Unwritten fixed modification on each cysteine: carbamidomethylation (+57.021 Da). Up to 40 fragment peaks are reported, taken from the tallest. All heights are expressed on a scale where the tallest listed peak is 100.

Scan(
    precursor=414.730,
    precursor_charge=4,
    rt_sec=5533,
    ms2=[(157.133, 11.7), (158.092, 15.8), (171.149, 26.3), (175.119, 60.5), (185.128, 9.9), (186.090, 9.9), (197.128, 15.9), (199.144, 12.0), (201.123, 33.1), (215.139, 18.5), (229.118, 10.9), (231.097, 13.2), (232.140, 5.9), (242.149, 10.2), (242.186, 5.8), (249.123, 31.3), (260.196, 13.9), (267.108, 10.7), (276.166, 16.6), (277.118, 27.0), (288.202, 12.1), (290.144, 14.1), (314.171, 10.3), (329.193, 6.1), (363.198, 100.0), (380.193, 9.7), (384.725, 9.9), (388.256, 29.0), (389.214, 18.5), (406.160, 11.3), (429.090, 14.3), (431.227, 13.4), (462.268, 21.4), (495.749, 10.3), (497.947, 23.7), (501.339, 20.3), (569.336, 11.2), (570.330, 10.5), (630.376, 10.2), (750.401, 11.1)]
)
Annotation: [(249.12, "a2"), (388.26, "y4"), (277.12, "b2"), (501.34, "y5"), (260.20, "y2"), (406.16, "b3"), (569.34, "y10++"), (242.15, "internal-IGA"), (630.38, "y6"), (380.19, "internal-LEH"), (242.19, "y2-H2O")]
Matches:
#1 FEELKLEHEIGALK - firm
Elemental formula: C76H122N18O23; Theoretical neutral mass: 1654.8930 Da; Backbone bonds with an ion: 7 of 13; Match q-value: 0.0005; Protein's organism: Ruegeria pomeroyi; Observed mass: 1654.891 Da; Order taken from the database: F1-E2, K5-H8, G11-A12, L13-K14

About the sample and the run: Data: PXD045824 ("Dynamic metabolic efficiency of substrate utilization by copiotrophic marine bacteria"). The study covers Alteromonas macleodii and Ruegeria pomeroyi DSS-3. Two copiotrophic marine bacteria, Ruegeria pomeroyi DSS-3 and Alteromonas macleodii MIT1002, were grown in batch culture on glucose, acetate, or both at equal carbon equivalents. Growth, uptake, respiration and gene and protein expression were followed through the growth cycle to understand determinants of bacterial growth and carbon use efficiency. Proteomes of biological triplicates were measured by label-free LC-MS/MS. Sample conditions: strain: DSS-3; material: cells; medium: acetate. The digestion used trypsin. The instrument was Orbitrap Fusion.